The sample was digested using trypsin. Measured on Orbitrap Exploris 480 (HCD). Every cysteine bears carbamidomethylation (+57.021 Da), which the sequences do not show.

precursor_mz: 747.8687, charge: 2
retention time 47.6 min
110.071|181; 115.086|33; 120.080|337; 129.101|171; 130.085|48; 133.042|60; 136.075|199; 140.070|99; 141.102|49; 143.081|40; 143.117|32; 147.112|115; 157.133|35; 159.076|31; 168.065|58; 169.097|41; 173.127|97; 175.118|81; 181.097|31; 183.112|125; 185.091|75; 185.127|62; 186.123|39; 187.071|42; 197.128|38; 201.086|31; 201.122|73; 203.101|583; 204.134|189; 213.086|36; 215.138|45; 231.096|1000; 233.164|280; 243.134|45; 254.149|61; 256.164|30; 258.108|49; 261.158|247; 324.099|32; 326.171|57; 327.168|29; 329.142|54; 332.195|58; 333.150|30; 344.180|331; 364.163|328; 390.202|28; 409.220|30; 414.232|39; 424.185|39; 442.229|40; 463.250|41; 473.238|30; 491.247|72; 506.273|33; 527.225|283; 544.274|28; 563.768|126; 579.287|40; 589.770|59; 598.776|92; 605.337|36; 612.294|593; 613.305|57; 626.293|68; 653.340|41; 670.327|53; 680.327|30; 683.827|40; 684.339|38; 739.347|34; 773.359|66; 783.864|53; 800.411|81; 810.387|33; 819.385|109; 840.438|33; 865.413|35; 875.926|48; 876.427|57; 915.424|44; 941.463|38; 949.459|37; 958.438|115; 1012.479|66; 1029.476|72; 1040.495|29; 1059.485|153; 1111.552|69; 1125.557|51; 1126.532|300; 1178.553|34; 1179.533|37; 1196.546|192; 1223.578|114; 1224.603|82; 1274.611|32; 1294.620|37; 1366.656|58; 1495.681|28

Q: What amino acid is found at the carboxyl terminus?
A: Arginine [R].

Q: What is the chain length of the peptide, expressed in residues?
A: 13 amino acid residues.

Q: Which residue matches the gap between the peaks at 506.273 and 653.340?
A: The difference is 147.067, which corresponds to phenylalanine (F), residue mass 147.068.

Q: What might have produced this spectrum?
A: VTAPPNDFFTVMR
Reliability: 99%

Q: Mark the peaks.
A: 120.08 -> immonium F | 173.13 -> a_2 | 175.12 -> y_1 | 183.11 -> b_2-H2O | 201.12 -> b_2 | 254.15 -> b_3-H2O | 506.27 -> y_4 | 563.77 -> y_9++ | 612.29 -> y_10++ | 653.34 -> y_5 | 800.41 -> y_6 | 1029.48 -> y_8 | 1126.53 -> y_9 | 1223.58 -> y_10 | 1294.62 -> y_11
Probably co-isolated: TELFIAAEGIHTGQFVYCGK, 3+, precursor 747.70. Ions: 147.11 -> y_1 | 204.13 -> y_2 | 231.10 -> b_2 | 344.18 -> b_3 | 364.16 -> y_3 | 491.25 -> b_4 | 527.23 -> y_4 | 626.29 -> y_5 | 773.36 -> y_6 | 958.44 -> y_8 | 1059.49 -> y_9 | 1196.55 -> y_10 | 1366.66 -> y_12